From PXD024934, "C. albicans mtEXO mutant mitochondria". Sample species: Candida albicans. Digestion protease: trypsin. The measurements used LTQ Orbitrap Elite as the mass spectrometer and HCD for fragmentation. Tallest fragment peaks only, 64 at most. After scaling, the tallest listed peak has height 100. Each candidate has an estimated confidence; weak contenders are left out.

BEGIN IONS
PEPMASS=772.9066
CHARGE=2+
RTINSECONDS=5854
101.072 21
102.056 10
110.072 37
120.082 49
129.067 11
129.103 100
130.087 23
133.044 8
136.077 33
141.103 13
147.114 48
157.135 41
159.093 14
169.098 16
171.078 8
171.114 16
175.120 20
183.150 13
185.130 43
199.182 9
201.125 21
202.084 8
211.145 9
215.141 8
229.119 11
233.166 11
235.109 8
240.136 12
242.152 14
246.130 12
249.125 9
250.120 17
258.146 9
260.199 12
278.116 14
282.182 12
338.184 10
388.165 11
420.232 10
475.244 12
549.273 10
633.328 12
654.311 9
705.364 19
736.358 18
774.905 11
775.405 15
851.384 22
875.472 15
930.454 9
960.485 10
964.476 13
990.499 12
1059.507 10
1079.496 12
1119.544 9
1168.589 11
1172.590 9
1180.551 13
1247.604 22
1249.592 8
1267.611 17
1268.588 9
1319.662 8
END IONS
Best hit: AIIGAEDGLGVEC(+57.02)LK
Chance of being right: 99%
Calculated monoisotopic mass: 1543.7916 Da
Error: +4.6 ppm
Intensity explained: 39%
Bond coverage: 10 of 14
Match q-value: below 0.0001
Order not shown by the fragments: A1-I2, G4-A5, G8-L9, G10-V11
Peak annotations:
m/z 102.056: imm E
m/z 129.103: y1-H2O
m/z 130.087: y1-NH3
m/z 133.044: imm C(cam)
m/z 147.114: y1
m/z 157.135: a2
m/z 185.130: b2
m/z 242.152: internal IGA
m/z 260.199: y2
m/z 420.232: y3
m/z 549.273: y4
m/z 705.364: y6
m/z 875.472: y8
m/z 990.499: y9
m/z 1119.544: y10
m/z 1247.604: y12
m/z 1267.611: b13-H2O
Probable co-eluting peptide: KEFIDLSSQSTDIDFNHYR, charge 3, m/z 772.37; its peaks: y1 175.120, b2 258.146, y2 338.184, y3 475.244, b5 633.328, y5 736.358, y6 851.384, y7 964.476, y8 1079.496, y9 1180.551